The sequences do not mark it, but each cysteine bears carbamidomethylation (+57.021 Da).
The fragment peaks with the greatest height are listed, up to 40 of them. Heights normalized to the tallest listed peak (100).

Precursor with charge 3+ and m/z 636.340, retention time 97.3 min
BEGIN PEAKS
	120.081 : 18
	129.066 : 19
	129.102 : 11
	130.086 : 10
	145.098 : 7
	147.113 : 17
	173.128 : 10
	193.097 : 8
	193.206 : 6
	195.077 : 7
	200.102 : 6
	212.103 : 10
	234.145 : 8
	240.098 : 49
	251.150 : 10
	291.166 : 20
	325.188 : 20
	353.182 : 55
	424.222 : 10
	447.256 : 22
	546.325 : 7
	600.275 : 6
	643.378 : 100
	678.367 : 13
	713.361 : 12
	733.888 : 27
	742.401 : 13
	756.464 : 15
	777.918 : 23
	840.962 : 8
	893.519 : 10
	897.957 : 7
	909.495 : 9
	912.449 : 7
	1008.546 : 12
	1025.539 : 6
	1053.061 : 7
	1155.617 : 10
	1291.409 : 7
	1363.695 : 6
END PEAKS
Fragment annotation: [(147.113, "y(1)"), (234.145, "y(2)"), (291.166, "y(3)"), (447.256, "y(5)"), (546.325, "y(6)"), (643.378, "y(7)"), (756.464, "y(8)"), (893.519, "y(9)"), (1008.546, "y(10)"), (1155.617, "y(11)"), (678.367, "y(13)++"), (742.401, "y(14)++"), (777.918, "y(15)++"), (240.098, "b(2)"), (353.182, "b(3)"), (424.222, "b(4)"), (129.102, "y(1)-H2O"), (130.086, "y(1)-NH3"), (733.888, "y(14)-NH3++"), (212.103, "a(2)"), (325.188, "a(3)"), (200.102, "int AQ"), (251.150, "int HI"), (120.081, "imm F")]
Suggested sequence: (-18.01)-EQLAQSLFDHIPVGVGSK
Probability: 0.75
Lower-ranked matches: other [0.25]
Precursor neutral mass: 1905.998 Da

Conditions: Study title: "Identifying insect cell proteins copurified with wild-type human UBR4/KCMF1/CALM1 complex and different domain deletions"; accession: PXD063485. The sample derives from Trichoplusia ni. Experimental condition: strain: High Five cells; material: purified recombinant human UBR4/KCMF1/CALM1 complex with copurified insect proteins; extract: HisTrap affinity and size-exclusion purification. Peptides were produced with trypsin as the protease. MS instrument: Orbitrap Exploris 480 | fragmentation: HCD.